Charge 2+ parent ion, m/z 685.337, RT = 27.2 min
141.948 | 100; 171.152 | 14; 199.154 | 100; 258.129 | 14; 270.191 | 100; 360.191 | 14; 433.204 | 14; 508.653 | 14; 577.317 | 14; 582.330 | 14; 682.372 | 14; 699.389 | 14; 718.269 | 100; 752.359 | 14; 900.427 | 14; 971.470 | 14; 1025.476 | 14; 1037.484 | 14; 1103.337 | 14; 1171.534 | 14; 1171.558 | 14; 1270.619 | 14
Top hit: VVAEAAM[Oxidation]SAFETK 0.90
Modifications: oxidation on M7
Bonds covered: 5 of 12
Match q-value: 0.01
From protein: Uncharacterized protein (QYE76_051397, A0AAD8SRT2)
Location: 17-29
Observed mass: 1368.659 Da
Order taken from the database: A6-K13
Identified fragments: 900.43 y_8+; 971.47 y_9+; 1171.53 y_11+; 1270.62 y_12+; 270.19 b_3+; 360.19 y_3-NH3+; 577.32 y_5-H2O+; 171.15 a_2+

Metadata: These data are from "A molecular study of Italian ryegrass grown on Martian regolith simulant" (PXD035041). The sample material stems from Lolium multiflorum. Experimental condition: material: root. Digested with trypsin. Analysis was carried out on TripleTOF 6600.